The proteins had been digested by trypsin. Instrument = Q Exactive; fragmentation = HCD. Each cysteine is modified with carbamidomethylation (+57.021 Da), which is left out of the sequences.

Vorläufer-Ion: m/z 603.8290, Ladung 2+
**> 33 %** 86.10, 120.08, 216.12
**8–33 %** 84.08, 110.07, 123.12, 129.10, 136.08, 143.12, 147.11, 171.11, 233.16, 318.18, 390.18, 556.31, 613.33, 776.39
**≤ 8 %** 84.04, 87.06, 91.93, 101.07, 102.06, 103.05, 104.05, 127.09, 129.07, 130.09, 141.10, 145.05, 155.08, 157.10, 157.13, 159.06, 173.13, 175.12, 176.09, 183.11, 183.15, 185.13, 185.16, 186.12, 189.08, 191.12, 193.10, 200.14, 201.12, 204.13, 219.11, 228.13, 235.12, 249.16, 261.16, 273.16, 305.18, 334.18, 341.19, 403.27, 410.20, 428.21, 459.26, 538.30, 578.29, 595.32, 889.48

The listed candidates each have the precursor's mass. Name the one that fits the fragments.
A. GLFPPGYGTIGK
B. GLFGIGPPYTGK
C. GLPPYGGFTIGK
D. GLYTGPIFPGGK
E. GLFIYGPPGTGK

Select E (GLFIYGPPGTGK). Ion matches (b and y): 5 for A, 6 for B, 3 for C, 5 for D and 10 for E.

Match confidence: 0.99
Fragment matches: 84.08 is imm K-NH3, 86.10 is imm L/I, 120.08 is imm F, 127.09 is internal GP-CO, 129.10 is y1-H2O, 130.09 is y1-NH3, 136.08 is imm Y, 143.12 is a2, 147.11 is y1, 155.08 is internal GP, 171.11 is b2, 186.12 is y2-H2O, 204.13 is y2, 233.16 is internal LF-CO, 261.16 is internal LF, 305.18 is y3, 318.18 is b3, 334.18 is internal IYG, 410.20 is internal PPGTG, 459.26 is y5, 538.30 is y6-H2O, 556.31 is y6, 595.32 is p-NH3++, 613.33 is y7, 776.39 is y8, 889.48 is y9